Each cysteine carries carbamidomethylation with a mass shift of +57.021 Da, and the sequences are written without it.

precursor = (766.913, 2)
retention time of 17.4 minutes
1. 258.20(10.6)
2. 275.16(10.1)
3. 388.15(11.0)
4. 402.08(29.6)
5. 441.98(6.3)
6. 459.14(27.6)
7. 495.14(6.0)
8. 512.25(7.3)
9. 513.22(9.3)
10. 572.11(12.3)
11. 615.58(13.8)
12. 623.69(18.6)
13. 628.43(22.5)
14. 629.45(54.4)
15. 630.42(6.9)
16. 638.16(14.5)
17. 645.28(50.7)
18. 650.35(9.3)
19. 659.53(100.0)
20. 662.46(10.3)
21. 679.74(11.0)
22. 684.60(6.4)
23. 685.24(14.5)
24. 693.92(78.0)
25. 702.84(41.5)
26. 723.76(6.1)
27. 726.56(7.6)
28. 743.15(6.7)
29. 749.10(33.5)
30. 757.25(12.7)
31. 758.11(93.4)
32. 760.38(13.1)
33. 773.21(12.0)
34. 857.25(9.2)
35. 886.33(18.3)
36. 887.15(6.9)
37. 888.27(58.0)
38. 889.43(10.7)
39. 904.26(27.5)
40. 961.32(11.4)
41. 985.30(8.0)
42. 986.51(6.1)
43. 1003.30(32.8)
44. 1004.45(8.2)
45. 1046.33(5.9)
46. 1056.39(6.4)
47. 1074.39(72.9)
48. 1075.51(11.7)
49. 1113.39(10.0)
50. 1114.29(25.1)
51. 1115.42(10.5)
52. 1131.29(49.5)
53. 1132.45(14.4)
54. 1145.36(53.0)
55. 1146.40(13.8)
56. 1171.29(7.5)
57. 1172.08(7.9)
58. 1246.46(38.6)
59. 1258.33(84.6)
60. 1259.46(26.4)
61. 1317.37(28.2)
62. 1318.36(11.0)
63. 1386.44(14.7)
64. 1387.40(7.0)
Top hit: SKADQDKMGIALQK
How sure: firm, 99%
Modifications: none
Molecular formula: C64H113N19O22S
Intensity explained: 81%
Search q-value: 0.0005
Organism: Trichococcus patagoniensis
Measured neutral mass: 1531.811 Da
Ion assignments: 275.16 (y(2)); 388.15 (y(3)); 402.08 (b(4)); 441.98 (y(4)-NH3); 459.14 (y(4)); 512.25 (b(5)-H2O); 513.22 (b(5)-NH3); 572.11 (y(5)); 623.69 (y(11)^2+); 629.45 (y(6)); 630.42 (y(6) isotope); 645.28 (b(6)); 650.35 (y(12)-H2O^2+); 659.53 (y(12)^2+); 693.92 (b(13)^2+); 723.76 (y(13)^2+); 743.15 (y(7)-NH3); 758.11 (prec-H2O^2+); 760.38 (y(7)); 773.21 (b(7)); 886.33 (b(8)-H2O); 888.27 (y(8)); 889.43 (y(8) isotope); 904.26 (b(8)); 961.32 (b(9)); 985.30 (y(9)-H2O); 1003.30 (y(9)); 1004.45 (y(9) isotope); 1046.33 (a(10)); 1056.39 (b(10)-H2O); 1074.39 (b(10)); 1075.51 (b(10) isotope); 1113.39 (y(10)-H2O); 1131.29 (y(10)); 1132.45 (y(10) isotope); 1145.36 (b(11)); 1146.40 (b(11) isotope); 1246.46 (y(11)); 1258.33 (b(12)); 1259.46 (b(12) isotope); 1317.37 (y(12)); 1318.36 (y(12) isotope); 1386.44 (b(13)); 1387.40 (b(13) isotope)

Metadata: The sample material stems from Trichococcus patagoniensis. Digestion of the proteins employed trypsin. The fragmentation method was CID, and the measurements were made on LTQ Orbitrap. MS2 resolution: low (0.5 m/z tolerance).